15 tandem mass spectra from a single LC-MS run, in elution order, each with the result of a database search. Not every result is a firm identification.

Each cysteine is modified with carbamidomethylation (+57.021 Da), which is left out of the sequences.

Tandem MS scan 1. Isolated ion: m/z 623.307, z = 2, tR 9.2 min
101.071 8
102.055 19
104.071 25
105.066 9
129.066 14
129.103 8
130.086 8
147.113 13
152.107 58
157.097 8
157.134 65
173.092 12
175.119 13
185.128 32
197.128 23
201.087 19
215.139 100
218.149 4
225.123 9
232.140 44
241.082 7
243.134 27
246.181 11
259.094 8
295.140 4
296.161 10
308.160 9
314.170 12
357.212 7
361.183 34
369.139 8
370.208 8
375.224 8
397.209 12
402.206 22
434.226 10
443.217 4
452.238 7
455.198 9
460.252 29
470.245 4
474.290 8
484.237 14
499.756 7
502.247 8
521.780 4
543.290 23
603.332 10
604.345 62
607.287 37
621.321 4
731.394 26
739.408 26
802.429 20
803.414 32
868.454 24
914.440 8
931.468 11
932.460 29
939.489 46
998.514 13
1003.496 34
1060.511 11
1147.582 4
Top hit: EIAEK(cr)M(ox)VEGR 90%
From protein: Elongation factor Ts (tsf, P0A6P3)
Protein's organism: Escherichia coli
Observed mass: 1244.599 Da
Explained peaks: 102.055 a1 | 173.092 AE-CO internal | 175.119 y1 | 201.087 AE internal | 215.139 a2 | 225.123 b2-H2O | 232.140 y2 | 243.134 b2 | 295.140 y5-H2O++ | 296.161 b3-H2O | 314.170 b3 | 361.183 y3 | 370.208 y6-CH4SO++ | 397.209 AEK(cr) internal | 402.206 y6++ | 443.217 b4 | 460.252 y4 | 502.247 y8++ | 543.290 y5-CH4SO | 607.287 y5 | 621.321 b5-H2O | 739.408 y6-CH4SO | 803.414 y6 | 868.454 y7-CH4SO | 914.440 y7-H2O | 932.460 y7 | 939.489 y8-CH4SO | 1003.496 y8
Another precursor seems to contribute: ALEEAGAEVEVK, 2+, precursor 622.82. Ions: 147.113 y1 | 185.128 b2 | 246.181 y2 | 375.224 y3 | 474.290 y4 | 603.332 y5 | 731.394 y7 | 802.429 y8 | 1060.511 y10

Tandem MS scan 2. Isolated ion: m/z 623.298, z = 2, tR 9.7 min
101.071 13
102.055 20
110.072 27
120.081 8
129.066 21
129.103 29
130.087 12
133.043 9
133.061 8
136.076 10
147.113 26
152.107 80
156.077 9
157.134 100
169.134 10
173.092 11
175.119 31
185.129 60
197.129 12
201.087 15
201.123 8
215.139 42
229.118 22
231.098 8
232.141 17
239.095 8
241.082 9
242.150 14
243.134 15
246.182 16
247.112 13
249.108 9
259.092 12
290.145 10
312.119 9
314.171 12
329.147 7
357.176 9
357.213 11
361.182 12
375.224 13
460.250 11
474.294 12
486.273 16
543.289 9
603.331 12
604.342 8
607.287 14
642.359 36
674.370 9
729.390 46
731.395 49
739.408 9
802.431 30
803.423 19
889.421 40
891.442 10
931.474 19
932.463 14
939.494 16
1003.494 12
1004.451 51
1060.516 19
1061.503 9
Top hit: GALDCSGVK(cr)DR 99%
From protein: Small ribosomal subunit protein uS12 (rpsL, P0A7S5)
Protein's organism: Escherichia coli
Observed mass: 1244.581 Da
Explained peaks: 101.071 a2 | 129.066 b2 | 133.043 Imm-C(cam) | 175.119 y1 | 242.150 b3 | 290.145 y2 | 357.176 b4 | 486.273 y3 | 642.359 y5 | 729.390 y6 | 889.421 y7 | 1004.451 y8
Another precursor seems to contribute: ALEEAGAEVEVK, 2+, precursor 622.82. Ions: 147.113 y1 | 185.129 b2 | 246.182 y2 | 314.171 b3 | 375.224 y3 | 474.294 y4 | 603.331 y5 | 674.370 y6 | 731.395 y7 | 802.431 y8 | 931.474 y9 | 1060.516 y10

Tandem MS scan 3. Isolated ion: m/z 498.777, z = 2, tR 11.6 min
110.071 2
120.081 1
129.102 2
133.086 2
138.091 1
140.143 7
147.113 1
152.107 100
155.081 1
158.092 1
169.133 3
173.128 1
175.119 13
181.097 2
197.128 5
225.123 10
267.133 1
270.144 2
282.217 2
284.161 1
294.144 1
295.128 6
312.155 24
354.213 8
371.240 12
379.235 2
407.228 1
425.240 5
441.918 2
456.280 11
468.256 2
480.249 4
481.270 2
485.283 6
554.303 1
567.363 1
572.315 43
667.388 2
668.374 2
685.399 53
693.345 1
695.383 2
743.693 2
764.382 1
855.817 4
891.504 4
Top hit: DK(cr)LSNPVR 99%
From protein: Phosphoglycerate kinase (pgk, Q8XD03)
Protein's organism: Escherichia coli
Observed mass: 995.539 Da
Explained peaks: 158.092 y1-NH3 | 169.133 PV-CO internal | 175.119 y1 | 197.128 PV internal | 284.161 a2 | 294.144 b2-H2O | 295.128 b2-NH3 | 312.155 b2 | 354.213 y3-NH3 | 371.240 y3 | 407.228 b3-H2O | 425.240 b3 | 468.256 y4-NH3 | 485.283 y4 | 554.303 y5-H2O | 572.315 y5 | 667.388 y6-H2O | 668.374 y6-NH3 | 685.399 y6

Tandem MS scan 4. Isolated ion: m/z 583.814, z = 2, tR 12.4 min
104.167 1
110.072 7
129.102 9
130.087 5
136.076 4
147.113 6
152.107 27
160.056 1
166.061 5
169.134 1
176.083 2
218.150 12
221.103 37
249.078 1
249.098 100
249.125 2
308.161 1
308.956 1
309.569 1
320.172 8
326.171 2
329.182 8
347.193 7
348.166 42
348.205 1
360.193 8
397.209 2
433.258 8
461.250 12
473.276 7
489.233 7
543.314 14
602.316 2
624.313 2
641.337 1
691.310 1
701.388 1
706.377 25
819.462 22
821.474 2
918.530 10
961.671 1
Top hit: (pyro)-QHVIYK(cr)EAK 99%
From protein: Large ribosomal subunit protein bL33 (rpmG, P0A7P1)
Protein's organism: Escherichia coli
Observed mass: 1165.613 Da
Explained peaks: 110.072 Imm-H | 129.102 y1-H2O | 130.087 y1-NH3 | 136.076 Imm-Y | 147.113 y1 | 218.150 y2 | 221.103 a2 | 249.098 b2 | 308.161 K(cr)E-H2O internal | 320.172 a3 | 326.171 K(cr)E internal | 329.182 y3-H2O | 347.193 y3 | 348.166 b3 | 360.193 YK(cr) internal | 397.209 K(cr)EA internal | 433.258 a4 | 461.250 b4 | 473.276 IYK(cr) internal | 489.233 YK(cr)E internal | 543.314 y4 | 602.316 IYK(cr)E internal | 624.313 b5 | 706.377 y5 | 819.462 y6 | 918.530 y7

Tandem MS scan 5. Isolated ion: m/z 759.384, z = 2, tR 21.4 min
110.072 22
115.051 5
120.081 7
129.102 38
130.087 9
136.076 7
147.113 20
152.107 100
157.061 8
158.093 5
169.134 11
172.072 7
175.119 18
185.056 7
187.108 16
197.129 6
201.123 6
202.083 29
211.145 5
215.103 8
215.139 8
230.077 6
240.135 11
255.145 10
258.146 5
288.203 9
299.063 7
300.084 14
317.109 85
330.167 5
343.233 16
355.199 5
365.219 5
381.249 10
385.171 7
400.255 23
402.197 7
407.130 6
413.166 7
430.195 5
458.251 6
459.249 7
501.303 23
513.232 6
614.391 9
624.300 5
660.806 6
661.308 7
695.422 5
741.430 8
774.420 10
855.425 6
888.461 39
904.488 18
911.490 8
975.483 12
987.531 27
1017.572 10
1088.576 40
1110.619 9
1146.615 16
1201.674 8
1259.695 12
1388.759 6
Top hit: SNDLTVNCLTGK(cr)K 99%
From protein: Large ribosomal subunit assembly factor BipA (bipA, P0A3B3)
Protein's organism: Escherichia coli
Observed mass: 1516.753 Da
Explained peaks: 129.102 y1-H2O | 130.087 y1-NH3 | 147.113 y1 | 185.056 b2-NH3 | 197.129 LT-H2O internal | 201.123 TV internal | 202.083 b2 | 215.139 LT internal | 230.077 ND internal | 300.084 b3-NH3 | 317.109 b3 | 330.167 DLT internal | 343.233 y2 | 355.199 TGK(cr) internal | 400.255 y3 | 402.197 a4 | 413.166 b4-NH3 | 430.195 b4 | 501.303 y4 | 513.232 b5-H2O | 614.391 y5 | 774.420 y6 | 888.461 y7 | 987.531 y8 | 1088.576 y9

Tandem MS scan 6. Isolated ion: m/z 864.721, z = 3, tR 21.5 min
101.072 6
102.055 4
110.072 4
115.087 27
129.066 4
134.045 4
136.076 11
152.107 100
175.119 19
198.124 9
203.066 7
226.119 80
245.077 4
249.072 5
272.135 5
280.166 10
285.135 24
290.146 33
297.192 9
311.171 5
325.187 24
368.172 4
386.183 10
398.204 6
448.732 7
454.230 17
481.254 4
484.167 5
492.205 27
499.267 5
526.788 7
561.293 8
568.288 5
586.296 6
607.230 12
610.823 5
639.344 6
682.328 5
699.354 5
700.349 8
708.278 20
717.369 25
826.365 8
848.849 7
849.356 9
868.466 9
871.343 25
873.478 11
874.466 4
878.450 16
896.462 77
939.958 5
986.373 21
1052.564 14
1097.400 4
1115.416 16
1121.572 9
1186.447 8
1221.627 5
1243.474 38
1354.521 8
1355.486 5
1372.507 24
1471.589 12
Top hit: unassigned
Observed mass: 2591.141 Da

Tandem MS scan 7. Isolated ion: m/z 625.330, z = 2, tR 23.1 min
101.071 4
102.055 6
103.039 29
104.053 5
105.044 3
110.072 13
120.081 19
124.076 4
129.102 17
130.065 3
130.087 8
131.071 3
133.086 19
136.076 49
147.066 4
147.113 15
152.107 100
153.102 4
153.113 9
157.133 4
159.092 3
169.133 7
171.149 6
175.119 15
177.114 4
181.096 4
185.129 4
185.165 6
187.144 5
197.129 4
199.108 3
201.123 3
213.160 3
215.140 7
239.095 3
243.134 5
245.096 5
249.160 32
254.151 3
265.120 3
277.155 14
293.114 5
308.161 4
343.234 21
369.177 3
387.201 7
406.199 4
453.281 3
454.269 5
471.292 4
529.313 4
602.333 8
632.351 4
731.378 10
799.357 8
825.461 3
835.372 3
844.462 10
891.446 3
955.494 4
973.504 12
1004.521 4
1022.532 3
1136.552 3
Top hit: LYELEMQK(cr)K 99%
From protein: Peptide chain release factor 2 (prfB, P66024)
Protein's organism: Escherichia coli
Observed mass: 1248.645 Da
Explained peaks: 101.071 Imm-Q | 102.055 Imm-E | 104.053 Imm-M | 129.102 y1-H2O | 130.087 y1-NH3 | 136.076 Imm-Y | 147.113 y1 | 249.160 a2 | 277.155 b2 | 343.234 y2 | 406.199 b3 | 453.281 y3-H2O | 454.269 y3-NH3 | 471.292 y3 | 602.333 y4 | 731.378 y5 | 844.462 y6 | 955.494 y7-H2O | 973.504 y7

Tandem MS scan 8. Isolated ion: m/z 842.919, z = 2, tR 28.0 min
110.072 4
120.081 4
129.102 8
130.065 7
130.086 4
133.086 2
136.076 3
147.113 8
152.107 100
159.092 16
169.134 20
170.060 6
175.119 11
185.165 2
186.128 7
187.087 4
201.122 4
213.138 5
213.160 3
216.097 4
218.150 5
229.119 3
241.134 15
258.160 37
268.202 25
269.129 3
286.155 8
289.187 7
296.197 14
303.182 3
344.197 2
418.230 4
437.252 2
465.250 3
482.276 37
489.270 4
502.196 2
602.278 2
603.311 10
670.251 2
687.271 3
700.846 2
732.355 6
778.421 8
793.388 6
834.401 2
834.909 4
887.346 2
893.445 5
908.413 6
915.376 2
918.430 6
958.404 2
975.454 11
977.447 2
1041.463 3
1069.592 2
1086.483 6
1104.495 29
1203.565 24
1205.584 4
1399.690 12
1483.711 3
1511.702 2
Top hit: WVK(cr)VEGWENAEAAK 99%
From protein: Inorganic pyrophosphatase (ppa, P0A7B0)
Protein's organism: Escherichia coli
Observed mass: 1683.823 Da
Explained peaks: 129.102 y1-H2O | 130.086 y1-NH3 | 147.113 y1 | 159.092 Imm-W | 201.122 y2-NH3 | 218.150 y2 | 229.119 VE internal | 258.160 a2 | 268.202 VK(cr)-CO internal | 286.155 b2 | 289.187 y3 | 296.197 VK(cr) internal | 418.230 y4 | 465.250 b3-NH3 | 482.276 b3 | 489.270 y5 | 502.196 EGWE internal | 603.311 y6 | 732.355 y7 | 834.401 precursor-NH3++ | 834.909 precursor-NH3++ isotope | 918.430 y8 | 975.454 y9 | 1086.483 y10-H2O | 1104.495 y10 | 1203.565 y11 | 1399.690 y12

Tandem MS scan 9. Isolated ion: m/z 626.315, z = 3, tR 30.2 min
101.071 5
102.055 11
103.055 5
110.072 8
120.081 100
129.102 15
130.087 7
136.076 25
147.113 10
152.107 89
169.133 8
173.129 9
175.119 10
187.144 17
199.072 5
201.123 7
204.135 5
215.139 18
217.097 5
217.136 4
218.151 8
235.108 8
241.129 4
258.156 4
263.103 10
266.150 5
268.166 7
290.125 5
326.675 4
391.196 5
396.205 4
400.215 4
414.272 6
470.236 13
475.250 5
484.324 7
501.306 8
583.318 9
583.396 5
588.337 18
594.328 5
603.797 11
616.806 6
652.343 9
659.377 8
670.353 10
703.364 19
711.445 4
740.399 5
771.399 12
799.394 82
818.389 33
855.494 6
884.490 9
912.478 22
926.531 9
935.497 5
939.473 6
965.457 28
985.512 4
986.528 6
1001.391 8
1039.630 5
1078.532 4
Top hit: TRPDLSEIFDDSSK(cr)AK 99%
From protein: Phosphate acetyltransferase (pta, P0A9M8)
Protein's organism: Escherichia coli
Observed mass: 1875.923 Da
Explained peaks: 102.055 Imm-E | 120.081 Imm-F | 129.102 y1-H2O | 130.087 y1-NH3 | 147.113 y1 | 201.123 y2-NH3 | 218.151 y2 | 235.108 FD-CO internal | 241.129 b2-NH3 | 258.156 b2 | 263.103 FD internal | 268.166 K(cr)A internal | 326.675 b6-H2O++ | 391.196 b7-H2O++ | 414.272 y3 | 470.236 b4 | 501.306 y4 | 583.318 b5 | 588.337 y5 | 652.343 b6-H2O | 670.353 b6 | 703.364 y6 | 771.399 a7 | 799.394 b7 | 818.389 y7 | 884.490 a8 | 912.478 b8 | 965.457 y8

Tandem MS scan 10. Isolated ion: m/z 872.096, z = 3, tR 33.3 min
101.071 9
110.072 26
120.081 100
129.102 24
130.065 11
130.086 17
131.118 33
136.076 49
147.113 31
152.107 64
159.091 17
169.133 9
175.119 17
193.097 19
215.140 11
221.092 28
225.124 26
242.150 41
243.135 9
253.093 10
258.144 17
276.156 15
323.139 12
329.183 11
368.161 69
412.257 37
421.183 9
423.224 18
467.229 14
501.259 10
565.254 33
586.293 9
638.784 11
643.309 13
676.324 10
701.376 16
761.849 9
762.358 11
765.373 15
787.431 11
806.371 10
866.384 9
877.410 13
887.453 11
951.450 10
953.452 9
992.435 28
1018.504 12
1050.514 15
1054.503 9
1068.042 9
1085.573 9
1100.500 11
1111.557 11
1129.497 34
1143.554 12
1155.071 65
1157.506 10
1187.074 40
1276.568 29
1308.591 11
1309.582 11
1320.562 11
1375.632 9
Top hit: IQSSVTTRPDISQSYWTVWGM(ox)R 90%
From protein: ATP-dependent RNA helicase DeaD (deaD, Q8XA87)
Protein's organism: Escherichia coli
Observed mass: 2613.266 Da
Explained peaks: 101.071 Imm-Q | 136.076 Imm-Y | 159.091 Imm-W | 175.119 y1 | 225.124 b2-NH3 | 242.150 b2 | 329.183 b3 | 467.229 y7-H2O++ | 501.259 y4-CH4SO | 565.254 y4 | 701.376 y6-CH4SO | 765.373 y6 | 887.453 y7-CH4SO | 951.450 y7 | 1018.504 y17-CH4SO++ | 1050.514 y17++ | 1085.573 b10 | 1111.557 y19-CH4SO++ | 1143.554 y19++ | 1155.071 y20-CH4SO++ | 1187.074 y20++

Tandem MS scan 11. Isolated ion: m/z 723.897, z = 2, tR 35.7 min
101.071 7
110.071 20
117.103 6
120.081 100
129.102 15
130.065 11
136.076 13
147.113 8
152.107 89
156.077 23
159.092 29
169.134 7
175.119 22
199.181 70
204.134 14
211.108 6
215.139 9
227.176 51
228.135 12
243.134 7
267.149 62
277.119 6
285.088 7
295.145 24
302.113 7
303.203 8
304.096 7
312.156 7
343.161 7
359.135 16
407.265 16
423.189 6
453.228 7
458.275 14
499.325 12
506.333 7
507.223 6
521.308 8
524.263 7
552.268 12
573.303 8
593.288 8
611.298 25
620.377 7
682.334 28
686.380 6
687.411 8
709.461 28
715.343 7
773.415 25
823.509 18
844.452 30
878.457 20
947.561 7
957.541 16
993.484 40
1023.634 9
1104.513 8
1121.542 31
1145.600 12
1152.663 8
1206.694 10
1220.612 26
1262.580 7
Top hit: LIVQDK(cr)ASAMFR 90%
From protein: Flagellar transcriptional regulator FlhD (flhD, Q8XCE8)
Protein's organism: Escherichia coli
Observed mass: 1445.779 Da
Explained peaks: 101.071 Imm-Q | 120.081 Imm-F | 175.119 y1 | 199.181 a2 | 227.176 b2 | 343.161 VQD internal | 453.228 y3 | 524.263 y4 | 552.268 y9-H2O++ | 593.288 y5-H2O | 611.298 y5 | 682.334 y6 | 878.457 y7 | 993.484 y8 | 1104.513 y9-NH3 | 1121.542 y9 | 1220.612 y10

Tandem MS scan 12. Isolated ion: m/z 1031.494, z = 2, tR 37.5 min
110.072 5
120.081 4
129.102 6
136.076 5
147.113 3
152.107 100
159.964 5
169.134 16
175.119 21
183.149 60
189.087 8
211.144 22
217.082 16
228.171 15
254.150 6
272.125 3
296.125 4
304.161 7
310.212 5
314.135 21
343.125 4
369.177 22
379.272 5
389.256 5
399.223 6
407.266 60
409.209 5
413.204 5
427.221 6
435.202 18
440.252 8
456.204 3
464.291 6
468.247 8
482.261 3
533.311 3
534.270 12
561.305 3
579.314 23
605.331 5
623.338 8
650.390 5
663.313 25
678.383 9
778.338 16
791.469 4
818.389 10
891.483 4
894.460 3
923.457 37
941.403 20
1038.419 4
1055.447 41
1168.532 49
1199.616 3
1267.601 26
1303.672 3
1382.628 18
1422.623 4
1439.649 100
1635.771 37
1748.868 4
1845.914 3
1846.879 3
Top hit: SEPIK(cr)GDVLNYDEVMER 99%
From protein: Formate acetyltransferase 1 (pflB, P09373)
Protein's organism: Escherichia coli
Observed mass: 2060.973 Da
Explained peaks: 136.076 Imm-Y | 175.119 y1 | 183.149 PI-CO internal | 189.087 a2 | 211.144 PI internal | 217.082 b2 | 254.150 K(cr)G internal | 272.125 GDV internal | 296.125 b3-H2O | 304.161 y2 | 310.212 IK(cr) internal | 314.135 b3 | 369.177 K(cr)GD internal | 399.223 a4 | 407.266 PIK(cr) internal | 409.209 b4-H2O | 427.221 b4 | 435.202 y3 | 468.247 K(cr)GDV internal | 482.261 IK(cr)GD internal | 534.270 y4 | 579.314 PIK(cr)GD internal | 605.331 b5-H2O | 623.338 b5 | 663.313 y5 | 678.383 PIK(cr)GDV internal | 778.338 y6 | 818.389 y13++ | 894.460 b8 | 923.457 y15++ | 941.403 y7 | 1038.419 y8-NH3 | 1055.447 y8 | 1168.532 y9 | 1267.601 y10 | 1382.628 y11 | 1422.623 y12-NH3 | 1439.649 y12 | 1635.771 y13 | 1748.868 y14 | 1845.914 y15

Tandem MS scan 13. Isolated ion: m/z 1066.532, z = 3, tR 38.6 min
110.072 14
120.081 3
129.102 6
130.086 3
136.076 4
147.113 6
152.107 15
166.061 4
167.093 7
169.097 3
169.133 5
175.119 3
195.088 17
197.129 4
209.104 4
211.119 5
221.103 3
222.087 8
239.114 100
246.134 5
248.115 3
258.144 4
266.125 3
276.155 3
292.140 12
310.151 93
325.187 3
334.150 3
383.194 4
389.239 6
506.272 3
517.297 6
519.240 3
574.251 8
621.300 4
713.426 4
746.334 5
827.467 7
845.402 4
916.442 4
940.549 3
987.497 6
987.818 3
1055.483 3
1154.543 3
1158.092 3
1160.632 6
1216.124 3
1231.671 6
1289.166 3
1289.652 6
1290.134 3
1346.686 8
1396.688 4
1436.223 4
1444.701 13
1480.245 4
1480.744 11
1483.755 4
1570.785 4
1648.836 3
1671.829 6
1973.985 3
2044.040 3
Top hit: THAPVDFDTAVASTITSHDAGYINK(cr)QLEK 99%
From protein: Formate acetyltransferase 1 (pflB, P09373)
Protein's organism: Escherichia coli
Observed mass: 3196.574 Da
Explained peaks: 110.072 Imm-H | 120.081 Imm-F | 129.102 y1-H2O | 130.086 y1-NH3 | 136.076 Imm-Y | 147.113 y1 | 169.097 AP internal | 169.133 PV-CO internal | 197.129 PV internal | 209.104 HA internal | 211.119 a2 | 221.103 b2-H2O | 239.114 b2 | 258.144 y2-H2O | 276.155 y2 | 292.140 b3-H2O | 310.151 b3 | 325.187 K(cr)Q internal | 383.194 APVD internal | 389.239 y3 | 506.272 b5 | 517.297 y4 | 519.240 b10-H2O++ | 574.251 PVDFD internal | 621.300 b6 | 713.426 y5 | 827.467 y6 | 940.549 y7 | 1055.483 b10 | 1154.543 b11 | 1158.092 y21++ | 1160.632 y9 | 1231.671 y10 | 1346.686 y11 | 1436.223 y26-NH3++ | 1444.701 y26++ | 1480.245 y27++ | 1480.744 y27++ isotope | 1483.755 y12 | 1570.785 y13 | 1671.829 y14 | 2044.040 y18

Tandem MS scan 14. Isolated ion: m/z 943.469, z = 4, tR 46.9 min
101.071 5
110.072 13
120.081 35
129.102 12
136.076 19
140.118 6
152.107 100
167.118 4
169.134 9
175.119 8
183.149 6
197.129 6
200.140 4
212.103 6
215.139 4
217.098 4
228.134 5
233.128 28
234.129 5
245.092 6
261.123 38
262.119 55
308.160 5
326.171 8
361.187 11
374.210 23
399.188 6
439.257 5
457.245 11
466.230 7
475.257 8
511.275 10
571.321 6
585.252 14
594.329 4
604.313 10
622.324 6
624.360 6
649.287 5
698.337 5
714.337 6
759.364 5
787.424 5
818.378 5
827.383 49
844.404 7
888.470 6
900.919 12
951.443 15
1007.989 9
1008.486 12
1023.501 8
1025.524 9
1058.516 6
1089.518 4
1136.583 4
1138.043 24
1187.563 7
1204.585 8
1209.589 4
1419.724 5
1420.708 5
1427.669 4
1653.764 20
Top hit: FNVPVSDADIEK(cr)LPYITFPEGSEEHTYLHAQR 99%
From protein: Pyruvate dehydrogenase E1 component (aceE, P0AFG9)
Protein's organism: Escherichia coli
Observed mass: 3769.847 Da
Explained peaks: 101.071 Imm-Q | 110.072 Imm-H | 120.081 Imm-F | 136.076 Imm-Y | 169.134 VP-CO internal | 175.119 y1 | 197.129 VP internal | 215.139 IT internal | 233.128 PY-CO internal | 245.092 b2-NH3 | 261.123 PY internal | 262.119 b2 | 308.160 EK(cr)-H2O internal | 326.171 EK(cr) internal | 361.187 b3 | 374.210 LPY internal | 399.188 PVSD internal | 439.257 IEK(cr) internal | 475.257 PYIT internal | 511.275 y4 | 585.252 PVSDAD internal | 622.324 PYITF internal | 624.360 y5 | 714.337 y12++ | 759.364 b7 | 787.424 y6 | 818.378 y14-H2O++ | 827.383 y14++ | 888.470 y7 | 900.919 y15++ | 951.443 y16++ | 1007.989 y17++ | 1008.486 y17++ isotope | 1025.524 y8 | 1058.516 b10 | 1089.518 y18++ | 1138.043 y19++ | 1187.563 b11 | 1427.669 y12 | 1653.764 y14

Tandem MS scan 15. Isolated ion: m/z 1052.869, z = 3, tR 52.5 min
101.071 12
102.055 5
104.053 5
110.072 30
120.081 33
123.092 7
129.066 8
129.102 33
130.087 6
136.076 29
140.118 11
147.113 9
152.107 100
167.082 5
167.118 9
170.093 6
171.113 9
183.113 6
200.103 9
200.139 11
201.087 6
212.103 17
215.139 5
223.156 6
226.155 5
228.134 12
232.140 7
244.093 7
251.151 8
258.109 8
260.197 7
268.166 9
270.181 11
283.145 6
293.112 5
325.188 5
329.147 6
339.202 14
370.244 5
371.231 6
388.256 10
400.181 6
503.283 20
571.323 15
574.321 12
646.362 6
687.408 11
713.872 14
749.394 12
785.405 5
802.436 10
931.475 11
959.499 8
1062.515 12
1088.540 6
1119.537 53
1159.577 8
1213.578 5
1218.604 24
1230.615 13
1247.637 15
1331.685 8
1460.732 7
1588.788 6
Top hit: VAVFTQGANAEAAK(cr)AAGAELVGMEDLADQIK 99%
From protein: Large ribosomal subunit protein uL1 (rplA, P0A7L2)
Protein's organism: Escherichia coli
Observed mass: 3155.585 Da
Explained peaks: 101.071 Imm-Q | 102.055 Imm-E | 104.053 Imm-M | 120.081 Imm-F | 129.066 GA internal | 129.102 y1-H2O | 130.087 y1-NH3 | 147.113 y1 | 171.113 b2 | 200.103 AAG internal | 201.087 AE internal | 244.093 DQ internal | 258.109 GAE internal | 260.197 y2 | 268.166 AK(cr) internal | 270.181 b3 | 329.147 AGAE internal | 339.202 AAK(cr) internal | 370.244 y3-H2O | 371.231 y3-NH3 | 388.256 y3 | 503.283 y4 | 574.321 y5 | 646.362 b6 | 687.408 y6 | 713.872 b14++ | 749.394 b15++ | 785.405 y7-NH3 | 802.436 y7 | 931.475 y8 | 959.499 b10 | 1062.515 y9 | 1088.540 b11 | 1119.537 y10 | 1159.577 b12 | 1213.578 b13-NH3 | 1218.604 y11 | 1230.615 b13 | 1331.685 y12 | 1460.732 y13 | 1588.788 y15

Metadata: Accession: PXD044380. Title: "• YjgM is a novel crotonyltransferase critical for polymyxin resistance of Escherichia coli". This sample is of Escherichia coli origin. The study asks whether lysine crotonylation occurs in Escherichia coli and how the crotonyltransferase YjgM affects polymyxin resistance through crotonylation of PmrA. Crotonylated peptides were enriched from whole-cell protein digests and analysed by LC-MS/MS. Only one wild-type run is deposited here. Experimental condition: material: whole-cell protein; genotype: wild type; extract: crotonyl-lysine peptide enrichment. The proteins had been digested by trypsin. Fragmentation: HCD; instrument: Q Exactive.